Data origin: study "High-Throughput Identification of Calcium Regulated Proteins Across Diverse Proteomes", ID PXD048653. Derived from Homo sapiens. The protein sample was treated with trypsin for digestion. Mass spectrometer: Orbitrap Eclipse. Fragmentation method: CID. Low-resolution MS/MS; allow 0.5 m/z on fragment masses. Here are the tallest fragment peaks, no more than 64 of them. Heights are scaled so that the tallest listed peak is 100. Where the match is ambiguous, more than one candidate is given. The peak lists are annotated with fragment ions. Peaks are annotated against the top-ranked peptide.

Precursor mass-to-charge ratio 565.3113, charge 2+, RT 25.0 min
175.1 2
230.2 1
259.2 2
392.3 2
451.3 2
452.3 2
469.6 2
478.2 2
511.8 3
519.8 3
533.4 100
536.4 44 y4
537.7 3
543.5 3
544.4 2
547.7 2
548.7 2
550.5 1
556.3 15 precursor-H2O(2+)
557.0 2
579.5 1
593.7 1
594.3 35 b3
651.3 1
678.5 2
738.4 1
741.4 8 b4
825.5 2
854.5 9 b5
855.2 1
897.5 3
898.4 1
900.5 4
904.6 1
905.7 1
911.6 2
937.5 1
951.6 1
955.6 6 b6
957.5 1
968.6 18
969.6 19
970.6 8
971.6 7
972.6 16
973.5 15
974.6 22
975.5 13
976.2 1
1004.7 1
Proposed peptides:
#1 [TMTpro]-SSDFITR (prob. 99%)
Precursor mass error: -1.7 ppm
Source protein: Translation initiation factor eIF2 assembly protein (CDC123, O75794)
Position in protein: 136-142
Protein's organism: Homo sapiens